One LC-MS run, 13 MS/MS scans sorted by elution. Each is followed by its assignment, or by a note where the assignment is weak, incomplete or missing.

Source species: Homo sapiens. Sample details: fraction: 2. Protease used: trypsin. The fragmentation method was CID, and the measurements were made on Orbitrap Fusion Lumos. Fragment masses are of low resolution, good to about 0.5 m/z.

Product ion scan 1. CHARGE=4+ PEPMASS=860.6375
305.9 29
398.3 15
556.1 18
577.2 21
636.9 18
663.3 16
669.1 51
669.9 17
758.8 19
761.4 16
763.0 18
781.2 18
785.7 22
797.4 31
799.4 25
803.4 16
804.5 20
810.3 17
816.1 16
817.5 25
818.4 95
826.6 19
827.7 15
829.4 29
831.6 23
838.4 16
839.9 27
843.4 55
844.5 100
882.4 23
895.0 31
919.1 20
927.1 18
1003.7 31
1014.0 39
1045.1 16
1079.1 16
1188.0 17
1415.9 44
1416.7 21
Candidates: not identified

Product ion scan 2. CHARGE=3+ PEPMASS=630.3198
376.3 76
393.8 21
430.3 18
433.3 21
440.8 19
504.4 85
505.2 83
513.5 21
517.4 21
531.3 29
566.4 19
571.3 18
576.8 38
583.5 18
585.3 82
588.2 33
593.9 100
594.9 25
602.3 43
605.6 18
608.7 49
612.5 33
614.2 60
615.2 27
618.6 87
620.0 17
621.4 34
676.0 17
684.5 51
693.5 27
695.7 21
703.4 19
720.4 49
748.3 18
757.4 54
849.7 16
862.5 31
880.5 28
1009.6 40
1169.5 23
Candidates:
1) (tmt)-SLSSGSNFC(cam)SEQK(tmt) (near certain)
Mods: a TMT 6/10/11-plex tag on the N-terminus, carbamidomethylation on C9 and a TMT 6/10/11-plex tag on K13
Explained intensity: 45%
Bonds covered: 8 of 12
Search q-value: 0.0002
Organism: Homo sapiens
Labelled peaks: y1 376.3, b2 430.3, y5++ 440.8, y2 504.4, b3 517.4, y7++ 571.3, b9++ 585.3, b10-H2O++ 620.0, b11-H2O++ 684.5, b11++ 693.5, y4-NH3 703.4, y4 720.4, b6 or b12-H2O++ 748.3, b12++ 757.4, b7 862.5, y5 880.5, b8 1009.6, b9 1169.5

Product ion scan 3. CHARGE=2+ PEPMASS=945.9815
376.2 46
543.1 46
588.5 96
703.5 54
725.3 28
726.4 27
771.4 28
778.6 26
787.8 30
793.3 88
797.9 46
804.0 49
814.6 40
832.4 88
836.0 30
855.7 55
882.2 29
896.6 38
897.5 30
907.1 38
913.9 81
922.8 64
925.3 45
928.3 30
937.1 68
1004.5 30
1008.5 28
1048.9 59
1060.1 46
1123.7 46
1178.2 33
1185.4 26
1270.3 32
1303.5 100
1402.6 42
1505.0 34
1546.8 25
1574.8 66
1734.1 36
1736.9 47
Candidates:
1) (tmt)-SPEEEEEEDVLK(tmt) (near certain)
Mods: a TMT 6/10/11-plex tag on the N-terminus and a TMT 6/10/11-plex tag on K12
Explained intensity: 32%
Bonds covered: 6 of 11
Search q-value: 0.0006
Organism: Homo sapiens
Labelled peaks: y1 376.2, y3 588.5, y4 703.5, y11++ 787.8, y5 832.4, precursor-H2O++ 937.1, b9 1303.5, b10 1402.6, y11 1574.8

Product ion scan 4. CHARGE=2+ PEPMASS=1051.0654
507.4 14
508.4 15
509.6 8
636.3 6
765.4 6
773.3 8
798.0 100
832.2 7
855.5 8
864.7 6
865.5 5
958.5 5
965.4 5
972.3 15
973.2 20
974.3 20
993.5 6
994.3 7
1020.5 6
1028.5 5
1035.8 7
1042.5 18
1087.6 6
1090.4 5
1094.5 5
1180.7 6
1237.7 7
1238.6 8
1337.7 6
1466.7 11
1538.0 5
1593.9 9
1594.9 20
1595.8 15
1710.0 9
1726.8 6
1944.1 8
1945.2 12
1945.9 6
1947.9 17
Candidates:
1) (tmt)-YDGK(tmt)WEVEEMK(tmt) (near certain)
Mods: a TMT 6/10/11-plex tag on the N-terminus, a TMT 6/10/11-plex tag on K4 and a TMT 6/10/11-plex tag on K11
Explained intensity: 21%
Bonds covered: 5 of 10
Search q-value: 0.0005
Organism: Homo sapiens
Labelled peaks: y2 507.4, b2 508.4, y4 765.4, y5 864.7, y6 993.5, b6 1237.7, y9 1593.9, b9 1594.9, b9 13C 1595.8

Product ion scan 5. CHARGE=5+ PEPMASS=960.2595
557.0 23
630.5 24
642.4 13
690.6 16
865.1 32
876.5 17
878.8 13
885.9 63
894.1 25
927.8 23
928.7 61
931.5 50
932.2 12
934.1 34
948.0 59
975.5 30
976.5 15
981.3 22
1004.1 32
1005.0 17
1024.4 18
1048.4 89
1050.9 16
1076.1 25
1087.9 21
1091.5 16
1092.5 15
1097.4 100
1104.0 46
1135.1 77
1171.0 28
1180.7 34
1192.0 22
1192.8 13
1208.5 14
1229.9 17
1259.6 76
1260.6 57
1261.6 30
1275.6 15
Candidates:
1) (tmt)-EPGEYAVHIM(ox)C(cam)DDEDIK(tmt)DSPYMAFIHPATGGYNPDLVR (toss-up)
2) (tmt)-EPGEYAVHIMC(cam)DDEDIK(tmt)DSPYM(ox)AFIHPATGGYNPDLVR (long shot)
Same sequence; the site is what is uncertain.
Organism: Homo sapiens
Labelled peaks (top candidate): b8++ 557.0, y12++ 630.5, b4 642.4, y7 or b6 876.5, y23+++ 931.5, b7 975.5, b7 13C 976.5, b15++ 1004.1, b22+++ 1024.4, y10 1091.5, y20++ 1104.0, b26+++ 1180.7, y12 1259.6, y12 13C 1260.6

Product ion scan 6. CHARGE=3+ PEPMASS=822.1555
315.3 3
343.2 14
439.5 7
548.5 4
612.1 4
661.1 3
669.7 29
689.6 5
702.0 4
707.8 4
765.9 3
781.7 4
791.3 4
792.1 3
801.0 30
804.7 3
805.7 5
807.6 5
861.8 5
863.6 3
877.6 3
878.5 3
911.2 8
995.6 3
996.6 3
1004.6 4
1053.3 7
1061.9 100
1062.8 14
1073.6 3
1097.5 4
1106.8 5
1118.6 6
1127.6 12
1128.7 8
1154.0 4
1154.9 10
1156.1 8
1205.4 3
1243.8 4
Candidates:
1) (tmt)-IPVINK(tmt)VDGTLLVGEDAPR (very likely)
Mods: a TMT 6/10/11-plex tag on the N-terminus and a TMT 6/10/11-plex tag on K6
Explained intensity: 53%
Bonds covered: 4 of 18
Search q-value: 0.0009
Organism: Homo sapiens
Labelled peaks: a1 315.3, y3 or b1 343.2, b7++ 612.1, b8++ 669.7, b12++ 861.8, b13++ 911.2, b16++ or y18++ 1061.9, b6-NH3 1106.8, y11 1127.6, y11 13C 1128.7

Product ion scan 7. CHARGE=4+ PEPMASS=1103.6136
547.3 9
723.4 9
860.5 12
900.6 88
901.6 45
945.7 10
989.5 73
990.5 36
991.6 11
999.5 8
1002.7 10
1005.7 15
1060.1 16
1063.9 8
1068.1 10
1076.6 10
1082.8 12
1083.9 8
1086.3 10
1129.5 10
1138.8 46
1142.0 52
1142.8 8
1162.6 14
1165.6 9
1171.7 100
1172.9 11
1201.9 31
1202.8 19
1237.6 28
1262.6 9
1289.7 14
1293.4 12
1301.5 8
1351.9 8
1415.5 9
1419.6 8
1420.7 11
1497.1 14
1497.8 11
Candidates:
1) (tmt)-TTDISIEPPSAQLEVQAGQVDLK(tmt)LPEGHVPEGAGLK(tmt) (very likely)
Mods: a TMT 6/10/11-plex tag on the N-terminus, a TMT 6/10/11-plex tag on K23 and a TMT 6/10/11-plex tag on K36
Explained intensity: 71%
Bonds covered: 11 of 35
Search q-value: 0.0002
Organism: Homo sapiens
Labelled peaks: b3 547.3, b6 860.5, y7 900.6, y7 13C 901.6, y14++ 945.7, b7 989.5, b7 13C 990.5, y8 999.5, b17++ 1005.7, b20-H2O++ or b28+++ 1138.8, y29+++ 1142.0, b29+++ 1171.7, y19++ 1201.9, y20++ 1237.6, y21++ 1301.5, y23++ 1415.5, y12 1419.6, b24++ 1497.1

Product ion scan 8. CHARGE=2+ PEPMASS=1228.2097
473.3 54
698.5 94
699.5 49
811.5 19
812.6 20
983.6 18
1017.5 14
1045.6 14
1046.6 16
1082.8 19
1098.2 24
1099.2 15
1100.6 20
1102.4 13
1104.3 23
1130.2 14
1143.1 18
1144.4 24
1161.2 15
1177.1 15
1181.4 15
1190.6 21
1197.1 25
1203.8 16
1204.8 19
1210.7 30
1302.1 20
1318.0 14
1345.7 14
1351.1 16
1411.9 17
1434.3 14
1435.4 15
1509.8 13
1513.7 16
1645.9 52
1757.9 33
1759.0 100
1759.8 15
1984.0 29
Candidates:
1) (tmt)-TILQGSSEGTGLSALLPQPK(tmt) (very likely)
Mods: a TMT 6/10/11-plex tag on the N-terminus and a TMT 6/10/11-plex tag on K20
Explained intensity: 35%
Bonds covered: 4 of 19
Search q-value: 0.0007
Organism: Homo sapiens
Labelled peaks: y2 473.3, y4 698.5, y4 13C 699.5, y5 or b6-H2O 811.5, b6-NH3 812.6, a8 1017.5, b8 1045.6, y8 1082.8, a12 1345.7, b14-H2O 1513.7, b16 1757.9

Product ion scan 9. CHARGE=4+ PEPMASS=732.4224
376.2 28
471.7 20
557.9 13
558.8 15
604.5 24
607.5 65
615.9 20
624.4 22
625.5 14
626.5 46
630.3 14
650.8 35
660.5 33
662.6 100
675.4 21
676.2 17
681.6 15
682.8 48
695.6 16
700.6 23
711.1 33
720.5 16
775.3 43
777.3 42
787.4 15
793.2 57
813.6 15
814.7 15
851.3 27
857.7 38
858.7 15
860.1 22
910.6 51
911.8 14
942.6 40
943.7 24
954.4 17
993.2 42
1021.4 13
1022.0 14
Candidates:
1) (tmt)-GEVDVSLANVEGDLK(tmt)GPALDIK(tmt) (very likely)
Mods: a TMT 6/10/11-plex tag on the N-terminus, a TMT 6/10/11-plex tag on K15 and a TMT 6/10/11-plex tag on K22
Explained intensity: 27%
Bonds covered: 8 of 21
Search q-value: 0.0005
Organism: Homo sapiens
Labelled peaks: y1 376.2, y3 604.5, b4 630.3, b12++ 700.6, y11++ 793.2, y12++ 857.7, y7 942.6, y7 13C 943.7, b15++ 993.2, b16++ 1022.0

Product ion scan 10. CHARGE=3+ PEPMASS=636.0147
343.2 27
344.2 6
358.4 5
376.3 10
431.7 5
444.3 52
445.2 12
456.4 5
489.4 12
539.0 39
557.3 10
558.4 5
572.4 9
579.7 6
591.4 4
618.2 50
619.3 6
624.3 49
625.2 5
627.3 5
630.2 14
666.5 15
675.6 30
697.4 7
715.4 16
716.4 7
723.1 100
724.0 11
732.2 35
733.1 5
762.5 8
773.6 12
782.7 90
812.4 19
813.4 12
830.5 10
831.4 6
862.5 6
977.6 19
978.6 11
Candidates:
1) (tmt)-VLC(cam)LFDVDGTLTPAR (near certain)
Mods: a TMT 6/10/11-plex tag on the N-terminus and carbamidomethylation on C3
Explained intensity: 74%
Bonds covered: 6 of 14
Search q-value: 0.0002
Organism: Homo sapiens
Labelled peaks: y3 343.2, y4 444.3, y4 13C 445.2, y9-H2O++ 456.4, b6++ 489.4, b7++ 539.0, y5 557.3, y5 13C 558.4, precursor-H2O+++ 630.2, b10-H2O++ 666.5, b10++ 675.6, y7 or b4 715.4, b11-H2O++ 723.1, b11++ 732.2, b12-H2O++ 773.6, b12++ 782.7, y8-H2O 812.4, y8-H2O 13C 813.4, y8 830.5, y8 13C 831.4, b5 862.5, b6 977.6, b6 13C 978.6

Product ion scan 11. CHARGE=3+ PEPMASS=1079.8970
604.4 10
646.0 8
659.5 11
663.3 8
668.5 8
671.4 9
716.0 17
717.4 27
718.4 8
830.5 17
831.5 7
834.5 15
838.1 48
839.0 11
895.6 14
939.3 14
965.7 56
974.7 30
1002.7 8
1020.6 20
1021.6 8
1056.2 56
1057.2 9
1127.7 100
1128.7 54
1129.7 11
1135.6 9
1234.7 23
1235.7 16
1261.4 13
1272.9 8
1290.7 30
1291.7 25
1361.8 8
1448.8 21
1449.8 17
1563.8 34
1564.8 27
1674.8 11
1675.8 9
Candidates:
1) (tmt)-EAQLYSVDVTLDPDTAYPSLILSDNLR (near certain)
Mods: a TMT 6/10/11-plex tag on the N-terminus
Explained intensity: 92%
Bonds covered: 14 of 26
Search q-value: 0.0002
Organism: Homo sapiens
Labelled peaks: y5 604.4, y11++ 646.0, b10++ 668.5, b4 671.4, y6 717.4, y6 13C 718.4, y7 830.5, y7 13C 831.5, b5 834.5, y15++ 838.1, y16++ 895.6, b15++ 939.3, b16-H2O++ 965.7, b16++ 974.7, y18++ 1002.7, b7 1020.6, b7 13C 1021.6, b17++ 1056.2, y10 1127.7, y10 13C 1128.7, b8 1135.6, b9 1234.7, b9 13C 1235.7, b21++ 1261.4, y11-H2O 1272.9, y11 1290.7, y11 13C 1291.7, y12 1361.8, b11 1448.8, b11 13C 1449.8, b12 1563.8, b12 13C 1564.8, y15 1674.8, y15 13C 1675.8

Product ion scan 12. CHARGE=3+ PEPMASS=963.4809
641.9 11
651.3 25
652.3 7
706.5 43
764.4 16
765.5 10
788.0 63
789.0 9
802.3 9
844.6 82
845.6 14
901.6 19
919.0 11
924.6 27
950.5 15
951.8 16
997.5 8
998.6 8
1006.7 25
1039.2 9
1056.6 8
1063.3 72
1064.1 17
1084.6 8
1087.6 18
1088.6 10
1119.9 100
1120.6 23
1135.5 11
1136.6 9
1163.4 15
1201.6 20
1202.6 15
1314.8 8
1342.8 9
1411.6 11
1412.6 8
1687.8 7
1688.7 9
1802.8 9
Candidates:
1) (tmt)-IDQSEFEGFEYINPLLLSTEESV (very likely)
Mods: a TMT 6/10/11-plex tag on the N-terminus
Explained intensity: 77%
Bonds covered: 12 of 22
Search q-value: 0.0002
Organism: Homo sapiens
Labelled peaks: b9++ 641.9, y6 651.3, y6 13C 652.3, b10++ 706.5, y7 764.4, b11++ 788.0, b5 802.3, b12++ 844.6, b13++ 901.6, b15-H2O++ 997.5, b15++ 1006.7, b16++ 1063.3, y10 1087.6, y10 13C 1088.6, b17++ 1119.9, b8 1135.5, b8 13C 1136.6, b18++ 1163.4, y11 1201.6, y11 13C 1202.6, y12 1314.8, b21++ 1342.8, b10 1411.6, b10 13C 1412.6, b12 1687.8, b12 13C 1688.7

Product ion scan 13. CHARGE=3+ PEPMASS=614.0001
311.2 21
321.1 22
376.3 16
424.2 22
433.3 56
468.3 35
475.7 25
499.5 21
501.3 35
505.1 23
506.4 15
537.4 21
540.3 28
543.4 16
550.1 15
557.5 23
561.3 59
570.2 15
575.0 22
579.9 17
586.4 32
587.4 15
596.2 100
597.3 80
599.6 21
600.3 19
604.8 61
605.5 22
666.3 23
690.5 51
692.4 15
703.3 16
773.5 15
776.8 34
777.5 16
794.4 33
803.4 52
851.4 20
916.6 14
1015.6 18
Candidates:
1) (tmt)-GLLLFMDEADAFLR (likely)
Labelled peaks: y5++ 311.2, b7-H2O++ 501.3, y4 506.4, b8++ 575.0, y6 692.4, b11++ 703.3, b5 773.5, b12++ 776.8, y13++ 777.5